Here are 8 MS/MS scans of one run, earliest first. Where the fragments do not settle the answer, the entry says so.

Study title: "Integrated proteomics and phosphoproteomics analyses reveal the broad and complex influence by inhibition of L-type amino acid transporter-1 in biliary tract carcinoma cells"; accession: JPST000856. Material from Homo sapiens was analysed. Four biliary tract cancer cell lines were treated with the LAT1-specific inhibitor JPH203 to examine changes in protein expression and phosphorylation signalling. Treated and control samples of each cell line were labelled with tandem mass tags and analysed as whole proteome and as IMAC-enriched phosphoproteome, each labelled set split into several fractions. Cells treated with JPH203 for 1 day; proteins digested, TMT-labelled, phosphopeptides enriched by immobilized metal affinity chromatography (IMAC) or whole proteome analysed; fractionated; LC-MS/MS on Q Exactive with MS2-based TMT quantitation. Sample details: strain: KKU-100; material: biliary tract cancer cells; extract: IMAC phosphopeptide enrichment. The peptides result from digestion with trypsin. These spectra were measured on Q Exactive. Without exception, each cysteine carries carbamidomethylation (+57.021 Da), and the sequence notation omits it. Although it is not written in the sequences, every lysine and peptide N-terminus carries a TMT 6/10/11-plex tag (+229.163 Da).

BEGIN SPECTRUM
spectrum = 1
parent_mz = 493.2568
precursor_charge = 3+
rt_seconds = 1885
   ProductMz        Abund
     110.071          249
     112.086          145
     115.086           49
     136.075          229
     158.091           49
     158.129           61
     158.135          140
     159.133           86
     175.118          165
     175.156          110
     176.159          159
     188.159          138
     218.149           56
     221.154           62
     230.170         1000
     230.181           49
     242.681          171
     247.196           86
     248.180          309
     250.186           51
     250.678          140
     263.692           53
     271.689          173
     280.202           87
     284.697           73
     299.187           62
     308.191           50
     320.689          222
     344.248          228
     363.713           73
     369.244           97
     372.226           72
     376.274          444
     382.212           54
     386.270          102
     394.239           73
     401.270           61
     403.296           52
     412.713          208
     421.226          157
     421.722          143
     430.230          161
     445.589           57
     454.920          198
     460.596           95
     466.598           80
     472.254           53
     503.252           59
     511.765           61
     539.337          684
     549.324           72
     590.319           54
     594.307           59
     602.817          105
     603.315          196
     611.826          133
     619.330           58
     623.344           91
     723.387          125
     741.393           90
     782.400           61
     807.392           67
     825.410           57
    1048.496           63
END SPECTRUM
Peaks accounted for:
m/z 376.274: y1
m/z 539.337: y2
m/z 386.270: b1
m/z 271.689: b2²⁺
m/z 723.387: y4-H3PO4
m/z 320.689: b3-NH3²⁺
m/z 363.713: b4-H3PO4²⁺
m/z 421.226: b5-H3PO4²⁺
m/z 460.596: parent-H3PO4³⁺
m/z 112.086: imm(R-NH3)
m/z 136.075: imm(Y)
m/z 230.170: cleaved tag
Interpretation: RRDS(+79.97)DYK
Match confidence: 99%
Modified residues: phosphorylation on S4
From protein: RNA-binding protein 5 (RBM5, P52756)

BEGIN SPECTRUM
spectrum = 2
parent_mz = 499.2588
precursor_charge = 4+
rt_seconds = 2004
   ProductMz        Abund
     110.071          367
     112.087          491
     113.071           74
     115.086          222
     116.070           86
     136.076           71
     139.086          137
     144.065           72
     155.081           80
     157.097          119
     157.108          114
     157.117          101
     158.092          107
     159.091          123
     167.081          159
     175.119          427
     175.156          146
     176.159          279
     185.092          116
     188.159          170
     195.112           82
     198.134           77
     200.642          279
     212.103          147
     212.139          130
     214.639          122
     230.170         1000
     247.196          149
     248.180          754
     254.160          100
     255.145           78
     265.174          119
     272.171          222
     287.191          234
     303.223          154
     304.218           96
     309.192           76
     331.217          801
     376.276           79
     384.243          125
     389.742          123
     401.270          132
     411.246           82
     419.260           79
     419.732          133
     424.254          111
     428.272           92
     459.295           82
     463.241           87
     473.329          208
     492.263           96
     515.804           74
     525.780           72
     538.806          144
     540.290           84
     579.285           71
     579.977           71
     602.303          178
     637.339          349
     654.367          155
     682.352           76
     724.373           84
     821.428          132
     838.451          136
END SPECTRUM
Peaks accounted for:
m/z 175.119: y1
m/z 272.171: y2
m/z 214.639: y3²⁺
m/z 654.367: y5
m/z 838.451: y7
m/z 419.732: y7²⁺
m/z 331.217: b1
m/z 428.272: b2
m/z 389.742: b5²⁺
m/z 157.108: y1-H2O
m/z 158.092: y1-NH3
m/z 254.160: y2-H2O
m/z 255.145: y2-NH3
m/z 411.246: y3-NH3
m/z 540.290: y4-NH3
m/z 637.339: y5-NH3
m/z 724.373: y6-NH3
m/z 821.428: y7-NH3
m/z 424.254: b6-H3PO4²⁺
m/z 303.223: a1
m/z 112.087: imm(R-NH3)
m/z 230.170: cleaved tag
Interpretation: TPPPRS(+79.97)PNPSPERPR
Match confidence: 99%
Modified residues: phosphorylation on S6
From protein: Centrosomal protein of 89 kDa (CEP89, Q96ST8)

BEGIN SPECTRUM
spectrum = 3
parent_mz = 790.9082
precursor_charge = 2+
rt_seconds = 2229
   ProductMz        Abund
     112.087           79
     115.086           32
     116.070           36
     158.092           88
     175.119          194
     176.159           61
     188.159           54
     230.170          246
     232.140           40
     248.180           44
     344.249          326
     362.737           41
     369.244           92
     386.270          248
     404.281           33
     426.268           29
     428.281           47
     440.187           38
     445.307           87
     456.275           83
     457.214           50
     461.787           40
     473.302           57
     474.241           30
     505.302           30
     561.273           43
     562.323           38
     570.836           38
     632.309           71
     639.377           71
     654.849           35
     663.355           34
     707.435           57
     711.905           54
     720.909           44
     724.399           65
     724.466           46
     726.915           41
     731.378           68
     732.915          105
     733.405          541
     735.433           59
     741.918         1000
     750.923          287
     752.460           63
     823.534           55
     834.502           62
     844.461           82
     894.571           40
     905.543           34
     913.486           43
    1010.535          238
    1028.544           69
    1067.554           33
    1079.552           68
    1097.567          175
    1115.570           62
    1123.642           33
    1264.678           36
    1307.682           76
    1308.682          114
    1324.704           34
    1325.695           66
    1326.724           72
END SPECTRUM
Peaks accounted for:
m/z 175.119: y1
m/z 232.140: y2
m/z 474.241: y4
m/z 561.273: y5
m/z 632.309: y6
m/z 731.378: y7
m/z 844.461: y8
m/z 386.270: b1
m/z 473.302: b2
m/z 158.092: y1-NH3
m/z 457.214: y4-NH3
m/z 913.486: y9-H3PO4
m/z 1010.535: y10-H3PO4
m/z 1097.567: y11-H3PO4
m/z 456.275: b2-NH3
m/z 639.377: b4-H3PO4
m/z 752.460: b5-H3PO4
m/z 426.268: b6-H3PO4²⁺
m/z 461.787: b7-H3PO4²⁺
m/z 505.302: b8-H3PO4²⁺
m/z 1123.642: b9-H3PO4
m/z 562.323: b9-H3PO4²⁺
m/z 445.307: a2
m/z 741.918: parent-H3PO4²⁺
m/z 112.087: imm(R-NH3)
m/z 230.170: cleaved tag
Interpretation: RSPS(+79.97)IVASNQGR
Match confidence: 98%
Modified residues: phosphorylation on S4
From protein: Actin filament-associated protein 1-like 1 (AFAP1L1, Q8TED9)

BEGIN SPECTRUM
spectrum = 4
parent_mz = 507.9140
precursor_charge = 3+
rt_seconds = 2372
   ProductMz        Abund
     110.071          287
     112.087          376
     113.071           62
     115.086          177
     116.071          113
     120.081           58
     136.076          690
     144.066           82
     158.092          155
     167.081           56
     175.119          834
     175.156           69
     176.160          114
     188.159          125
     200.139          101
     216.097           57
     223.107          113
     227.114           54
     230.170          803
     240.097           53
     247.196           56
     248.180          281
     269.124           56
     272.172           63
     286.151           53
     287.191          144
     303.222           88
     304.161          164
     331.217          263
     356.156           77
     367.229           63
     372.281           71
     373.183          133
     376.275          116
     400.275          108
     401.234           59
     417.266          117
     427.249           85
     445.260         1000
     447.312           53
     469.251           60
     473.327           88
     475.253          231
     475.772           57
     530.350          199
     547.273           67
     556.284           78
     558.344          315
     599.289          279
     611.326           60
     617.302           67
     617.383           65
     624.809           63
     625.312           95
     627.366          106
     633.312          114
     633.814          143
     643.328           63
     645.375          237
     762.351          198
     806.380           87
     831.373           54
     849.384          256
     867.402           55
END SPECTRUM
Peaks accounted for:
m/z 175.119: y1
m/z 304.161: y2
m/z 331.217: b1
m/z 445.260: b2
m/z 558.344: b3
m/z 645.375: b4
m/z 158.092: y1-NH3
m/z 286.151: y2-H2O
m/z 373.183: y3-H3PO4
m/z 547.273: y9-H3PO4²⁺
m/z 427.249: b2-H2O
m/z 627.366: b4-H2O
m/z 303.222: a1
m/z 417.266: a2
m/z 530.350: a3
m/z 617.383: a4
m/z 475.253: parent-H3PO4³⁺
m/z 112.087: imm(R-NH3)
m/z 136.076: imm(Y)
m/z 230.170: cleaved tag
Interpretation: TNLSYSRS(+79.97)ER
Match confidence: 85%
Other contenders: TNLSYS(+79.97)RSER (10%)
Modified residues: phosphorylation on S8
From protein: Histone-lysine N-methyltransferase SETD2 (SETD2, Q9BYW2)

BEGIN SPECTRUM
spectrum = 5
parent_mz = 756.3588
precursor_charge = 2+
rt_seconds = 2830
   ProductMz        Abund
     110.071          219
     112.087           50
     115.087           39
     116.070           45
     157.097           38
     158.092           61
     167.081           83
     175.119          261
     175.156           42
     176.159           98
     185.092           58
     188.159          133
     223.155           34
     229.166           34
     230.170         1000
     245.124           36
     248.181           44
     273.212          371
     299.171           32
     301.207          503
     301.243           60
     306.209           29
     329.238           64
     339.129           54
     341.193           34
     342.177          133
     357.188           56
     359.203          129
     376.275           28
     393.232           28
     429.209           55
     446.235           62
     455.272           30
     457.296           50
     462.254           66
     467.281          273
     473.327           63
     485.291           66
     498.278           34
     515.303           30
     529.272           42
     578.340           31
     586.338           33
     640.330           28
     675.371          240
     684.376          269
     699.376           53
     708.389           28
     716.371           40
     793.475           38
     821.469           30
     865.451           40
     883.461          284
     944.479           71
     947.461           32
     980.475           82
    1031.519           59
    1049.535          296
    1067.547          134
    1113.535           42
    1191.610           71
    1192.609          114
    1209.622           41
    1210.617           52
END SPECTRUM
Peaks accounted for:
m/z 175.119: y1
m/z 359.203: y3
m/z 446.235: y4
m/z 947.461: y9
m/z 301.207: b1
m/z 158.092: y1-NH3
m/z 245.124: y2-NH3
m/z 341.193: y3-H2O
m/z 342.177: y3-NH3
m/z 429.209: y4-NH3
m/z 529.272: y5-CH4SO
m/z 699.376: y7-CH4SO
m/z 883.461: y9-CH4SO
m/z 1113.535: y11-H3PO4
m/z 467.281: b3-H3PO4
m/z 708.389: b6-H3PO4
m/z 821.469: b7-H3PO4
m/z 273.212: a1
m/z 112.087: imm(R-NH3)
m/z 230.170: cleaved tag
Interpretation: APS(+79.97)PSGLM(+15.99)SPSR
Match confidence: 85%
Other contenders: APSPS(+79.97)GLM(+15.99)SPSR (15%)
Modified residues: phosphorylation on S3 and oxidation on M8
From protein: Calmodulin-regulated spectrin-associated protein 3 (CAMSAP3, Q9P1Y5)

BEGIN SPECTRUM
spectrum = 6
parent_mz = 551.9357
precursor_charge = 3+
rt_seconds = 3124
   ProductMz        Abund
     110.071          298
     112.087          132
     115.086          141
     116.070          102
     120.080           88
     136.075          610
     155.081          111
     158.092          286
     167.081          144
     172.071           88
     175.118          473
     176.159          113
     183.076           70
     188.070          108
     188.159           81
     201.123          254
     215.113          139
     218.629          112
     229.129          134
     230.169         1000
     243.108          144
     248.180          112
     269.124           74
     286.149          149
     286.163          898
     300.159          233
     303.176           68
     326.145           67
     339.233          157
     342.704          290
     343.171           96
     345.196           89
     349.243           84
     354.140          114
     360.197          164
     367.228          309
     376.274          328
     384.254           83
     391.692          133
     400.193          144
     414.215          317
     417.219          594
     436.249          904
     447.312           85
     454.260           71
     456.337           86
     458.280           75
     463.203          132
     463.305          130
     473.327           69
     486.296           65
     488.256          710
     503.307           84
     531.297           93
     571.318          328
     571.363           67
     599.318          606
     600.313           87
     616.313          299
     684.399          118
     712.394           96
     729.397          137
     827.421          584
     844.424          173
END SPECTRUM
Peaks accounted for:
m/z 175.118: y1
m/z 303.176: y3
m/z 360.197: y4
m/z 417.219: y5
m/z 488.256: y6
m/z 616.313: y7
m/z 729.397: y8
m/z 844.424: y9
m/z 367.228: b1
m/z 463.203: b5²⁺
m/z 158.092: y1-NH3
m/z 229.129: y2-NH3
m/z 286.149: y3-NH3
m/z 343.171: y4-NH3
m/z 400.193: y5-NH3
m/z 436.249: b2-H3PO4
m/z 218.629: b2-H3PO4²⁺
m/z 599.318: b3-H3PO4
m/z 300.159: b3-H3PO4²⁺
m/z 712.394: b4-H3PO4
m/z 827.421: b5-H3PO4
m/z 414.215: b5-H3PO4²⁺
m/z 339.233: a1
m/z 172.071: GGG internal
m/z 243.108: AGGG internal
m/z 110.071: imm(H)
m/z 112.087: imm(R-NH3)
m/z 136.075: imm(Y)
m/z 230.169: cleaved tag
Interpretation: HS(+79.97)YIDLQAGGGAR
Match confidence: 99%
Modified residues: phosphorylation on S2
From protein: Protein FAM171A2 (FAM171A2, A8MVW0)

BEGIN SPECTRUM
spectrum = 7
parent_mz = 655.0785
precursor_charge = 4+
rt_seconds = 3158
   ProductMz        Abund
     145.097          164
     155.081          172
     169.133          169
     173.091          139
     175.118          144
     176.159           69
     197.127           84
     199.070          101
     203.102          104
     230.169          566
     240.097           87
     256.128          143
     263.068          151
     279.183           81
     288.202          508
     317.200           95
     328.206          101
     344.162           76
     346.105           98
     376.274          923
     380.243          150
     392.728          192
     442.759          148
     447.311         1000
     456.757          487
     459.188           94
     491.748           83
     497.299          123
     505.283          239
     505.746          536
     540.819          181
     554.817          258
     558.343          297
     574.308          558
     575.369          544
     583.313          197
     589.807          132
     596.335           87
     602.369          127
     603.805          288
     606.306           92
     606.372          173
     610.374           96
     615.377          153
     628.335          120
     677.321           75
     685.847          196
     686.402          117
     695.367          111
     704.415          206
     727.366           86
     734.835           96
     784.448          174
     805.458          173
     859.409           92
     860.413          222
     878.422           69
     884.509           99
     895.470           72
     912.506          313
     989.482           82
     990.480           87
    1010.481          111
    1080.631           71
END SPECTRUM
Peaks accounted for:
m/z 376.274: y1
m/z 447.311: y2
m/z 575.369: y3
m/z 704.415: y4
m/z 805.458: y5
m/z 1010.481: b6
m/z 505.746: b6²⁺
m/z 603.805: b8²⁺
m/z 677.321: b9²⁺
m/z 734.835: b10²⁺
m/z 558.343: y3-NH3
m/z 686.402: y4-H2O
m/z 328.206: b4-H3PO4²⁺
m/z 784.448: b5-H3PO4
m/z 392.728: b5-H3PO4²⁺
m/z 912.506: b6-H3PO4
m/z 456.757: b6-H3PO4²⁺
m/z 505.283: b7-H3PO4²⁺
m/z 554.817: b8-H3PO4²⁺
m/z 628.335: b9-H3PO4²⁺
m/z 685.847: b10-H3PO4²⁺
m/z 145.097: TA-CO internal
m/z 155.081: TA-H2O internal
m/z 169.133: PV-CO internal
m/z 173.091: TA internal
m/z 197.127: PV internal
m/z 263.068: M(+15.99)D internal
m/z 344.162: PVM(+15.99) internal
m/z 459.188: PVM(+15.99)D internal
m/z 230.169: cleaved tag
Interpretation: RSLS(+79.97)EQPVM(+15.99)DTATATEQAK
Match confidence: 80%
Other contenders: RS(+79.97)LSEQPVM(+15.99)DTATATEQAK (20%)
From protein: Negative elongation factor E (NELFE, P18615)

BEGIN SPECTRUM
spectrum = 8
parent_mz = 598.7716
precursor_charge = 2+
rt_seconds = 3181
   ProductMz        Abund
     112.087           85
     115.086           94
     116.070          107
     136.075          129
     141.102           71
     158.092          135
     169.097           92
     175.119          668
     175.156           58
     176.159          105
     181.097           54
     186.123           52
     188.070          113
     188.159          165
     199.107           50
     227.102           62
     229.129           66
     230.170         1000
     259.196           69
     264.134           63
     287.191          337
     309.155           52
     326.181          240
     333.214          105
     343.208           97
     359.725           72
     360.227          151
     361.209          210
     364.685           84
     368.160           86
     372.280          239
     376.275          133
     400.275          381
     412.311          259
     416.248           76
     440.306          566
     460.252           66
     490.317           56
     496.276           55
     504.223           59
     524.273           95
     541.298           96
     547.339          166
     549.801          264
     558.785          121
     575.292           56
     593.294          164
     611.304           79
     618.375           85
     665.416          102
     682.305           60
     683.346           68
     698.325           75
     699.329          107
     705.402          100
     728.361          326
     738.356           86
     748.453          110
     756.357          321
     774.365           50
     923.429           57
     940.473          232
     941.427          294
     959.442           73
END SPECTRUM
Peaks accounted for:
m/z 175.119: y1
m/z 343.208: y3
m/z 361.209: b1
m/z 524.273: b2
m/z 158.092: y1-NH3
m/z 229.129: y2-NH3
m/z 326.181: y3-NH3
m/z 575.292: y5-H3PO4
m/z 738.356: y6-H3PO4
m/z 593.294: b3-H3PO4
m/z 756.357: b4-H3PO4
m/z 333.214: a1
m/z 496.276: a2
m/z 112.087: imm(R-NH3)
m/z 136.075: imm(Y)
m/z 230.170: cleaved tag
Interpretation: MYS(+79.97)YPAR
Match confidence: 99%
Modified residues: phosphorylation on S3
From protein: Heterogeneous nuclear ribonucleoproteins C1/C2 (HNRNPC, P07910)